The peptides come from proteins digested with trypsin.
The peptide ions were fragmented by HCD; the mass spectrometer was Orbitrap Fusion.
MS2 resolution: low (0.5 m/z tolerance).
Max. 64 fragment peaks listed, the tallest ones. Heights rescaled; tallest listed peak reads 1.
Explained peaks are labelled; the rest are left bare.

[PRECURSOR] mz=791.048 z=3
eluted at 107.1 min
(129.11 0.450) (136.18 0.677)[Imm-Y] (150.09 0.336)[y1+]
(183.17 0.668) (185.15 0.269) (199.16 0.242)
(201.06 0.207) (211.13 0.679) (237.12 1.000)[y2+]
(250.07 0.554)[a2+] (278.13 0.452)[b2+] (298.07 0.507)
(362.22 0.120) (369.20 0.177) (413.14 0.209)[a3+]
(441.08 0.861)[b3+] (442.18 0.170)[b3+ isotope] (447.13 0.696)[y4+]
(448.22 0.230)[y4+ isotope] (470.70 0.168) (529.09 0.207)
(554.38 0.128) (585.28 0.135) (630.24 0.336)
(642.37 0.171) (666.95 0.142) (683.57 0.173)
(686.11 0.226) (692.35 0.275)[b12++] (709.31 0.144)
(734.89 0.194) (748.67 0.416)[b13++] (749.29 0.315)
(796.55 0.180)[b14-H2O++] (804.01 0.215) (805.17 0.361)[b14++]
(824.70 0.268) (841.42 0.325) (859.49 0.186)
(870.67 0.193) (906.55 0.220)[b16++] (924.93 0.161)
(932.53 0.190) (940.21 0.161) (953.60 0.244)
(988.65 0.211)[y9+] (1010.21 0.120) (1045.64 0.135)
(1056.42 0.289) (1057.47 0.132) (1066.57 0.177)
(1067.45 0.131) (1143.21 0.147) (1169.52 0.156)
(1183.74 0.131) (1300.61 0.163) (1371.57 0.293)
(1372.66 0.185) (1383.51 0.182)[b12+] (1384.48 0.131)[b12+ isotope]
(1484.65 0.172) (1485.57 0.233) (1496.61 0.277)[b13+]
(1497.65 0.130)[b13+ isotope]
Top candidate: NYYPTTDGREDAIIMALPISM
P(correct): 99%
Close rivals: none close
Chemical formula: C104H163N25O34S2
Monoisotopic mass: 2370.1236 Da
Share of listed intensity explained: 43%
Bond coverage: 9 of 20
Order taken from the database: N1-Y2, P4-A12, M15-A16, P18-I19